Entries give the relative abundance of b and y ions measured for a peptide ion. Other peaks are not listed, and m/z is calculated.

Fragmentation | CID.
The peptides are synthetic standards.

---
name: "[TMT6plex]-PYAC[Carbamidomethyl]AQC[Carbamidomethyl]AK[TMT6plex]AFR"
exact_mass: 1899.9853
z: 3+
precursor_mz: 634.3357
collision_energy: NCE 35
peaks:
- {mz: 322.187, intensity: 40, ann: "y2"}
- {mz: 375.745, intensity: 160, ann: "y4²⁺"}
- {mz: 393.224, intensity: 70, ann: "y3"}
- {mz: 411.263, intensity: 60, ann: "y5²⁺"}
- {mz: 490.286, intensity: 170, ann: "b2"}
- {mz: 491.279, intensity: 130, ann: "y6²⁺"}
- {mz: 555.308, intensity: 80, ann: "y7²⁺"}
- {mz: 561.323, intensity: 210, ann: "b3"}
- {mz: 590.827, intensity: 120, ann: "y8²⁺"}
- {mz: 670.842, intensity: 200, ann: "y9²⁺"}
- {mz: 706.360, intensity: 270, ann: "y10²⁺"}
- {mz: 721.354, intensity: 160, ann: "b4"}
- {mz: 750.482, intensity: 70, ann: "y4"}
- {mz: 754.891, intensity: 250, ann: "b9²⁺"}
- {mz: 787.892, intensity: 270, ann: "y11²⁺"}
- {mz: 790.410, intensity: 450, ann: "b10²⁺"}
- {mz: 792.391, intensity: 170, ann: "b5"}
- {mz: 821.519, intensity: 70, ann: "y5"}
- {mz: 863.944, intensity: 999, ann: "b11²⁺"}
- {mz: 920.450, intensity: 100, ann: "b6"}
- {mz: 981.550, intensity: 60, ann: "y6"}
- {mz: 1080.480, intensity: 20, ann: "b7"}
- {mz: 1109.609, intensity: 40, ann: "y7"}
- {mz: 1151.518, intensity: 40, ann: "b8"}
- {mz: 1180.646, intensity: 20, ann: "y8"}
- {mz: 1340.677, intensity: 20, ann: "y9"}
- {mz: 1411.714, intensity: 10, ann: "y10"}
- {mz: 1574.777, intensity: 20, ann: "y11"}

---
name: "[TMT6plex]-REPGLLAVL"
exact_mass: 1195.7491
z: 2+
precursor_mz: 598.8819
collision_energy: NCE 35
peaks:
- {mz: 231.170, intensity: 20, ann: "y2"}
- {mz: 386.271, intensity: 50, ann: "b1"}
- {mz: 391.740, intensity: 40, ann: "b5²⁺"}
- {mz: 448.282, intensity: 220, ann: "b6²⁺"}
- {mz: 483.800, intensity: 969, ann: "b7²⁺"}
- {mz: 515.314, intensity: 70, ann: "b2"}
- {mz: 533.335, intensity: 999, ann: "b8²⁺"}
- {mz: 682.450, intensity: 70, ann: "y7"}
- {mz: 782.472, intensity: 40, ann: "b5"}
- {mz: 895.556, intensity: 60, ann: "b6"}
- {mz: 966.593, intensity: 160, ann: "b7"}
- {mz: 1065.662, intensity: 10, ann: "b8"}

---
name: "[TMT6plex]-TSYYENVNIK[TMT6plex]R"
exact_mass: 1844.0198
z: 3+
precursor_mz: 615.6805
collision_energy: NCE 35
peaks:
- {mz: 175.119, intensity: 20, ann: "y1"}
- {mz: 323.234, intensity: 20, ann: "y3²⁺"}
- {mz: 331.218, intensity: 60, ann: "b1"}
- {mz: 380.256, intensity: 40, ann: "y4²⁺"}
- {mz: 418.250, intensity: 60, ann: "b2"}
- {mz: 429.790, intensity: 70, ann: "y5²⁺"}
- {mz: 486.811, intensity: 999, ann: "y6²⁺"}
- {mz: 532.377, intensity: 40, ann: "y2"}
- {mz: 551.333, intensity: 40, ann: "y7²⁺"}
- {mz: 581.313, intensity: 210, ann: "b3"}
- {mz: 632.864, intensity: 100, ann: "y8²⁺"}
- {mz: 645.461, intensity: 20, ann: "y3"}
- {mz: 714.396, intensity: 90, ann: "y9²⁺"}
- {mz: 744.377, intensity: 190, ann: "b4"}
- {mz: 757.912, intensity: 440, ann: "y10²⁺"}
- {mz: 759.504, intensity: 100, ann: "y4"}
- {mz: 835.961, intensity: 669, ann: "b10²⁺"}
- {mz: 858.572, intensity: 60, ann: "y5"}
- {mz: 873.419, intensity: 440, ann: "b5"}
- {mz: 972.615, intensity: 30, ann: "y6"}
- {mz: 987.462, intensity: 180, ann: "b6"}
- {mz: 1086.531, intensity: 40, ann: "b7"}
- {mz: 1101.658, intensity: 20, ann: "y7"}
- {mz: 1200.573, intensity: 40, ann: "b8"}
- {mz: 1264.721, intensity: 20, ann: "y8"}
- {mz: 1313.657, intensity: 20, ann: "b9"}
- {mz: 1514.816, intensity: 20, ann: "y10"}

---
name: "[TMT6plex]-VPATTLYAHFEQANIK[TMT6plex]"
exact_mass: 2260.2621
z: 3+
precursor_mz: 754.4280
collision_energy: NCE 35
peaks:
- {mz: 302.205, intensity: 54, ann: "y3²⁺"}
- {mz: 329.239, intensity: 446, ann: "b1"}
- {mz: 337.724, intensity: 18, ann: "y4²⁺"}
- {mz: 376.276, intensity: 910, ann: "y1"}
- {mz: 401.753, intensity: 71, ann: "y5²⁺"}
- {mz: 426.291, intensity: 36, ann: "b2"}
- {mz: 466.274, intensity: 36, ann: "y6²⁺"}
- {mz: 489.360, intensity: 285, ann: "y2"}
- {mz: 497.328, intensity: 71, ann: "b3"}
- {mz: 539.808, intensity: 143, ann: "y7²⁺"}
- {mz: 592.337, intensity: 874, ann: "b9²⁺"}
- {mz: 598.376, intensity: 125, ann: "b4"}
- {mz: 603.403, intensity: 589, ann: "y3"}
- {mz: 608.338, intensity: 464, ann: "y8²⁺"}
- {mz: 643.856, intensity: 321, ann: "y9²⁺"}
- {mz: 665.871, intensity: 714, ann: "b10²⁺"}
- {mz: 674.440, intensity: 606, ann: "y4"}
- {mz: 699.424, intensity: 214, ann: "b5"}
- {mz: 725.388, intensity: 196, ann: "y10²⁺"}
- {mz: 730.393, intensity: 963, ann: "b11²⁺"}
- {mz: 781.930, intensity: 36, ann: "y11²⁺"}
- {mz: 794.422, intensity: 874, ann: "b12²⁺"}
- {mz: 802.498, intensity: 464, ann: "y5"}
- {mz: 812.508, intensity: 268, ann: "b6"}
- {mz: 829.941, intensity: 410, ann: "b13²⁺"}
- {mz: 832.454, intensity: 71, ann: "y12²⁺"}
- {mz: 882.978, intensity: 54, ann: "y13²⁺"}
- {mz: 886.962, intensity: 482, ann: "b14²⁺"}
- {mz: 918.496, intensity: 89, ann: "y14²⁺"}
- {mz: 931.541, intensity: 767, ann: "y6"}
- {mz: 943.504, intensity: 856, ann: "b15²⁺"}
- {mz: 967.023, intensity: 999, ann: "y15²⁺"}
- {mz: 975.571, intensity: 268, ann: "b7"}
- {mz: 1046.608, intensity: 678, ann: "b8"}
- {mz: 1078.609, intensity: 482, ann: "y7"}
- {mz: 1183.667, intensity: 54, ann: "b9"}
- {mz: 1215.668, intensity: 143, ann: "y8"}
- {mz: 1286.705, intensity: 161, ann: "y9"}
- {mz: 1330.736, intensity: 18, ann: "b10"}
- {mz: 1449.769, intensity: 36, ann: "y10"}

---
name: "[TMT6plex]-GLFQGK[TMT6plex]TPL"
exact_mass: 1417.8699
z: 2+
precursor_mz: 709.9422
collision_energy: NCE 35
peaks:
- {mz: 229.155, intensity: 20, ann: "y2"}
- {mz: 287.192, intensity: 40, ann: "b1"}
- {mz: 330.202, intensity: 30, ann: "y3"}
- {mz: 344.234, intensity: 40, ann: "y4²⁺"}
- {mz: 372.744, intensity: 50, ann: "y5²⁺"}
- {mz: 400.276, intensity: 100, ann: "b2"}
- {mz: 436.774, intensity: 10, ann: "y6²⁺"}
- {mz: 510.308, intensity: 10, ann: "y7²⁺"}
- {mz: 545.345, intensity: 290, ann: "b6²⁺"}
- {mz: 547.344, intensity: 100, ann: "b3"}
- {mz: 595.869, intensity: 999, ann: "b7²⁺"}
- {mz: 644.395, intensity: 889, ann: "b8²⁺"}
- {mz: 675.403, intensity: 120, ann: "b4"}
- {mz: 687.460, intensity: 360, ann: "y4"}
- {mz: 732.424, intensity: 40, ann: "b5"}
- {mz: 744.482, intensity: 100, ann: "y5"}
- {mz: 872.540, intensity: 60, ann: "y6"}
- {mz: 1019.609, intensity: 90, ann: "y7"}
- {mz: 1089.682, intensity: 90, ann: "b6"}
- {mz: 1132.693, intensity: 30, ann: "y8"}
- {mz: 1190.730, intensity: 50, ann: "b7"}

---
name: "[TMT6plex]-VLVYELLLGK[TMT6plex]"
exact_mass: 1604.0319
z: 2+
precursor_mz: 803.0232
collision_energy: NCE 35
peaks:
- {mz: 329.239, intensity: 400, ann: "b1"}
- {mz: 376.276, intensity: 180, ann: "y1"}
- {mz: 433.297, intensity: 999, ann: "y2"}
- {mz: 442.323, intensity: 579, ann: "b2"}
- {mz: 541.391, intensity: 709, ann: "b3"}
- {mz: 546.381, intensity: 749, ann: "y3"}
- {mz: 659.465, intensity: 559, ann: "y4"}
- {mz: 704.454, intensity: 320, ann: "b4"}
- {mz: 772.549, intensity: 410, ann: "y5"}
- {mz: 833.497, intensity: 559, ann: "b5"}
- {mz: 901.592, intensity: 360, ann: "y6"}
- {mz: 946.581, intensity: 669, ann: "b6"}
- {mz: 1059.665, intensity: 899, ann: "b7"}
- {mz: 1064.655, intensity: 839, ann: "y7"}
- {mz: 1163.724, intensity: 390, ann: "y8"}
- {mz: 1172.749, intensity: 569, ann: "b8"}
- {mz: 1229.771, intensity: 130, ann: "b9"}
- {mz: 1276.808, intensity: 529, ann: "y9"}

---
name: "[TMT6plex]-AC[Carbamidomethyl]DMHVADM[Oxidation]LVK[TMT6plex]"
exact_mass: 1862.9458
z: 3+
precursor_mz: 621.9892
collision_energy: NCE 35
peaks:
- {mz: 368.235, intensity: 60, ann: "y4²⁺"}
- {mz: 376.276, intensity: 549, ann: "y1"}
- {mz: 422.686, intensity: 999, ann: "b5²⁺"}
- {mz: 425.749, intensity: 30, ann: "y5²⁺"}
- {mz: 461.238, intensity: 10, ann: "b2"}
- {mz: 472.220, intensity: 490, ann: "b6²⁺"}
- {mz: 475.344, intensity: 639, ann: "y2"}
- {mz: 507.739, intensity: 250, ann: "b7²⁺"}
- {mz: 510.802, intensity: 60, ann: "y7²⁺"}
- {mz: 565.252, intensity: 839, ann: "b8²⁺"}
- {mz: 576.265, intensity: 629, ann: "b3"}
- {mz: 579.331, intensity: 70, ann: "y8²⁺"}
- {mz: 588.428, intensity: 310, ann: "y3"}
- {mz: 638.770, intensity: 529, ann: "b9²⁺"}
- {mz: 644.851, intensity: 480, ann: "y9²⁺"}
- {mz: 695.312, intensity: 579, ann: "b10²⁺"}
- {mz: 707.305, intensity: 280, ann: "b4"}
- {mz: 735.464, intensity: 240, ann: "y4"}
- {mz: 744.846, intensity: 220, ann: "b11²⁺"}
- {mz: 782.380, intensity: 10, ann: "y11²⁺"}
- {mz: 844.364, intensity: 230, ann: "b5"}
- {mz: 850.491, intensity: 220, ann: "y5"}
- {mz: 921.528, intensity: 420, ann: "y6"}
- {mz: 943.433, intensity: 70, ann: "b6"}
- {mz: 1014.470, intensity: 30, ann: "b7"}
- {mz: 1020.596, intensity: 60, ann: "y7"}
- {mz: 1129.497, intensity: 20, ann: "b8"}

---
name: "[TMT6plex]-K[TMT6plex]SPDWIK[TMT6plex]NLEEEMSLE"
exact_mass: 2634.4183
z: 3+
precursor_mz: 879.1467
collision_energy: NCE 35
peaks:
- {mz: 261.145, intensity: 23, ann: "y2"}
- {mz: 337.734, intensity: 46, ann: "b2²⁺"}
- {mz: 443.774, intensity: 999, ann: "b4²⁺"}
- {mz: 479.217, intensity: 23, ann: "y4"}
- {mz: 536.813, intensity: 70, ann: "b5²⁺"}
- {mz: 587.428, intensity: 93, ann: "b1"}
- {mz: 593.355, intensity: 116, ann: "b6²⁺"}
- {mz: 674.460, intensity: 46, ann: "b2"}
- {mz: 725.868, intensity: 23, ann: "y10²⁺"}
- {mz: 771.513, intensity: 256, ann: "b3"}
- {mz: 782.411, intensity: 209, ann: "y11²⁺"}
- {mz: 829.006, intensity: 302, ann: "b8²⁺"}
- {mz: 885.548, intensity: 139, ann: "b9²⁺"}
- {mz: 886.540, intensity: 186, ann: "b4"}
- {mz: 950.069, intensity: 441, ann: "b10²⁺"}
- {mz: 1014.590, intensity: 418, ann: "b11²⁺"}
- {mz: 1072.619, intensity: 23, ann: "b5"}
- {mz: 1079.112, intensity: 836, ann: "b12²⁺"}
- {mz: 1093.472, intensity: 23, ann: "y9"}
- {mz: 1144.632, intensity: 534, ann: "b13²⁺"}
- {mz: 1185.703, intensity: 23, ann: "b6"}
- {mz: 1188.148, intensity: 488, ann: "b14²⁺"}
- {mz: 1244.690, intensity: 93, ann: "b15²⁺"}
- {mz: 1450.730, intensity: 46, ann: "y10"}
- {mz: 1749.893, intensity: 139, ann: "y12"}

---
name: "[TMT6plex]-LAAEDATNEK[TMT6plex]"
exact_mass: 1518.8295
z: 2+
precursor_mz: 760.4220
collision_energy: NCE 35
peaks:
- {mz: 343.254, intensity: 210, ann: "b1"}
- {mz: 376.276, intensity: 220, ann: "y1"}
- {mz: 414.291, intensity: 240, ann: "b2"}
- {mz: 485.328, intensity: 170, ann: "b3"}
- {mz: 505.318, intensity: 100, ann: "y2"}
- {mz: 589.299, intensity: 10, ann: "y9²⁺"}
- {mz: 614.371, intensity: 300, ann: "b4"}
- {mz: 619.361, intensity: 130, ann: "y3"}
- {mz: 720.409, intensity: 170, ann: "y4"}
- {mz: 729.398, intensity: 999, ann: "b5"}
- {mz: 791.446, intensity: 879, ann: "y5"}
- {mz: 800.435, intensity: 110, ann: "b6"}
- {mz: 901.483, intensity: 70, ann: "b7"}
- {mz: 906.473, intensity: 270, ann: "y6"}
- {mz: 1015.526, intensity: 70, ann: "b8"}
- {mz: 1035.516, intensity: 190, ann: "y7"}
- {mz: 1106.553, intensity: 270, ann: "y8"}
- {mz: 1144.568, intensity: 180, ann: "b9"}
- {mz: 1177.590, intensity: 390, ann: "y9"}

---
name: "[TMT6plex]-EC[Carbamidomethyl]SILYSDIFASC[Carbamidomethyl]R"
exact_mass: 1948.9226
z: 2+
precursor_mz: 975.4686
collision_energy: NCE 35
peaks:
- {mz: 335.150, intensity: 10, ann: "y2"}
- {mz: 359.213, intensity: 90, ann: "b1"}
- {mz: 422.182, intensity: 30, ann: "y3"}
- {mz: 493.219, intensity: 40, ann: "y4"}
- {mz: 519.243, intensity: 100, ann: "b2"}
- {mz: 606.275, intensity: 250, ann: "b3"}
- {mz: 640.287, intensity: 90, ann: "y5"}
- {mz: 719.360, intensity: 390, ann: "b4"}
- {mz: 753.371, intensity: 999, ann: "y6"}
- {mz: 832.444, intensity: 500, ann: "b5"}
- {mz: 868.398, intensity: 80, ann: "y7"}
- {mz: 955.430, intensity: 180, ann: "y8"}
- {mz: 995.507, intensity: 200, ann: "b6"}
- {mz: 1082.539, intensity: 70, ann: "b7"}
- {mz: 1118.494, intensity: 340, ann: "y9"}
- {mz: 1197.566, intensity: 789, ann: "b8"}
- {mz: 1231.578, intensity: 360, ann: "y10"}
- {mz: 1310.650, intensity: 140, ann: "b9"}
- {mz: 1344.662, intensity: 90, ann: "y11"}
- {mz: 1431.694, intensity: 110, ann: "y12"}
- {mz: 1457.718, intensity: 90, ann: "b10"}
- {mz: 1528.755, intensity: 70, ann: "b11"}
- {mz: 1591.724, intensity: 130, ann: "y13"}
- {mz: 1615.787, intensity: 20, ann: "b12"}
- {mz: 1775.818, intensity: 30, ann: "b13"}

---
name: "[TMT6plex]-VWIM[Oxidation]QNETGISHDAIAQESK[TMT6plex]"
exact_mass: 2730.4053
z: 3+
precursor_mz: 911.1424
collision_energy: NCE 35
peaks:
- {mz: 329.239, intensity: 86, ann: "b1"}
- {mz: 376.276, intensity: 114, ann: "y1"}
- {mz: 463.308, intensity: 314, ann: "y2"}
- {mz: 515.318, intensity: 86, ann: "b2"}
- {mz: 592.350, intensity: 228, ann: "y3"}
- {mz: 614.330, intensity: 143, ann: "y9²⁺"}
- {mz: 628.402, intensity: 143, ann: "b3"}
- {mz: 657.846, intensity: 143, ann: "y10²⁺"}
- {mz: 720.409, intensity: 371, ann: "y4"}
- {mz: 742.899, intensity: 57, ann: "y12²⁺"}
- {mz: 775.437, intensity: 114, ann: "b4"}
- {mz: 791.446, intensity: 999, ann: "y5"}
- {mz: 793.423, intensity: 200, ann: "y13²⁺"}
- {mz: 821.416, intensity: 86, ann: "b12²⁺"}
- {mz: 857.944, intensity: 57, ann: "y14²⁺"}
- {mz: 878.930, intensity: 485, ann: "b13²⁺"}
- {mz: 904.530, intensity: 29, ann: "y6"}
- {mz: 914.448, intensity: 314, ann: "b14²⁺"}
- {mz: 970.991, intensity: 685, ann: "b15²⁺"}
- {mz: 975.567, intensity: 457, ann: "y7"}
- {mz: 1006.509, intensity: 342, ann: "b16²⁺"}
- {mz: 1017.539, intensity: 57, ann: "b6"}
- {mz: 1052.513, intensity: 57, ann: "y17²⁺"}
- {mz: 1070.538, intensity: 171, ann: "b17²⁺"}
- {mz: 1090.594, intensity: 342, ann: "y8"}
- {mz: 1109.055, intensity: 29, ann: "y18²⁺"}
- {mz: 1135.060, intensity: 257, ann: "b18²⁺"}
- {mz: 1146.582, intensity: 143, ann: "b7"}
- {mz: 1178.576, intensity: 57, ann: "b19²⁺"}
- {mz: 1202.094, intensity: 143, ann: "y19²⁺"}
- {mz: 1227.653, intensity: 143, ann: "y9"}
- {mz: 1247.629, intensity: 86, ann: "b8"}
- {mz: 1304.651, intensity: 57, ann: "b9"}
- {mz: 1314.685, intensity: 200, ann: "y10"}
- {mz: 1417.735, intensity: 143, ann: "b10"}
- {mz: 1484.791, intensity: 29, ann: "y12"}
- {mz: 1504.767, intensity: 86, ann: "b11"}

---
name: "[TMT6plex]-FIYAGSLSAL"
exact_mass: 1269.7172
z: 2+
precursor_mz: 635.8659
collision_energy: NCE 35
peaks:
- {mz: 290.171, intensity: 250, ann: "y3"}
- {mz: 490.287, intensity: 500, ann: "y5"}
- {mz: 547.309, intensity: 250, ann: "y6"}
- {mz: 618.346, intensity: 749, ann: "y7"}
- {mz: 653.386, intensity: 500, ann: "b3"}
- {mz: 724.423, intensity: 250, ann: "b4"}
- {mz: 781.409, intensity: 500, ann: "y8"}
- {mz: 868.477, intensity: 749, ann: "b6"}
- {mz: 981.561, intensity: 999, ann: "b7"}
- {mz: 1068.593, intensity: 500, ann: "b8"}

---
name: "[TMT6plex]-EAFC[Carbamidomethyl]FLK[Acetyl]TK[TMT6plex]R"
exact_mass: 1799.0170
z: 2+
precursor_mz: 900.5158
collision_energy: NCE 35
peaks:
- {mz: 359.213, intensity: 430, ann: "b1"}
- {mz: 430.250, intensity: 300, ann: "b2"}
- {mz: 458.811, intensity: 20, ann: "y5²⁺"}
- {mz: 532.377, intensity: 100, ann: "y2"}
- {mz: 577.318, intensity: 250, ann: "b3"}
- {mz: 584.307, intensity: 10, ann: "b7²⁺"}
- {mz: 612.360, intensity: 80, ann: "y7²⁺"}
- {mz: 633.424, intensity: 190, ann: "y3"}
- {mz: 634.831, intensity: 40, ann: "b8²⁺"}
- {mz: 685.894, intensity: 90, ann: "y8²⁺"}
- {mz: 721.413, intensity: 999, ann: "y9²⁺"}
- {mz: 737.349, intensity: 260, ann: "b4"}
- {mz: 803.530, intensity: 320, ann: "y4"}
- {mz: 813.460, intensity: 400, ann: "b9²⁺"}
- {mz: 884.417, intensity: 210, ann: "b5"}
- {mz: 916.614, intensity: 210, ann: "y5"}
- {mz: 997.501, intensity: 260, ann: "b6"}
- {mz: 1063.682, intensity: 240, ann: "y6"}
- {mz: 1167.607, intensity: 260, ann: "b7"}
- {mz: 1223.713, intensity: 390, ann: "y7"}
- {mz: 1268.655, intensity: 100, ann: "b8"}
- {mz: 1370.782, intensity: 290, ann: "y8"}
- {mz: 1441.819, intensity: 390, ann: "y9"}
- {mz: 1625.913, intensity: 230, ann: "b9"}